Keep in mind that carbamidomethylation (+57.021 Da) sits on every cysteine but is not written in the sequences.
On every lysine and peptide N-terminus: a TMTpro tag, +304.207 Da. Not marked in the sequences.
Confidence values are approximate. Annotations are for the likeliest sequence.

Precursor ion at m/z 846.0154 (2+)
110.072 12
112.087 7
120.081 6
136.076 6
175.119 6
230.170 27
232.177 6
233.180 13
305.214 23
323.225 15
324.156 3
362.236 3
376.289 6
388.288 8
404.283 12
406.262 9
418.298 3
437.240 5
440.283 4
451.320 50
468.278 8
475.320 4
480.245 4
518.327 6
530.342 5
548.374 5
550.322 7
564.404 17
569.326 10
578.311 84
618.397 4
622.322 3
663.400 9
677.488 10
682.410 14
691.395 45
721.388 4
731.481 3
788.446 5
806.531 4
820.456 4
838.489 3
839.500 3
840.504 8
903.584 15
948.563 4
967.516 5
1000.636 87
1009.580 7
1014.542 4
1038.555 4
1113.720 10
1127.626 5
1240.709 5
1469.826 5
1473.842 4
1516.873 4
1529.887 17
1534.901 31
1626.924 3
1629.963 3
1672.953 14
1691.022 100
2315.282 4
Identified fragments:
m/z 451.320: y1+ +K
m/z 564.404: y2+ +L
m/z 677.488: y3+ +L
m/z 806.531: y4+ +E
m/z 903.584: y5+ +P
m/z 1000.636: y6+ +P
m/z 1113.720: y7+ +I
m/z 406.262: b1+ +T
m/z 578.311: b3+ +GD
m/z 691.395: b4+ +I
m/z 788.446: b5+ +P
m/z 1014.542: b7+ +PE
m/z 1127.626: b8+ +L
m/z 1240.709: b9+ +L
m/z 663.400: a4+
m/z 1691.022: prec+
m/z 324.156: internal-PPE
m/z 437.240: internal-IPPE
m/z 550.322: internal-PPELL
m/z 305.214: tag ion
Top candidate: TGDIPPELLK (very strong)
Modifications: only the fixed ones; Elemental formula: C65[13C]14H133N13[15N]4O22; Mass error: +0.0 ppm; Intensity explained: 60%; Species: Python bivittatus; Observed mass: 1690.016 Da; Stretches of unproven order: G2-D3

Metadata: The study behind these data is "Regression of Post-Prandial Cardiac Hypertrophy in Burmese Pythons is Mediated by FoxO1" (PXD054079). The sample originates from Python bivittatus. Recorded for this sample: material: heart ventricle tissue; mixed: pooled feeding timepoints (TMT multiplex). Digestion was done with trypsin. Data acquired on Q Exactive HF-X. Multiply charged fragments may be listed at their singly charged m/z, since the data were charge-deconvoluted.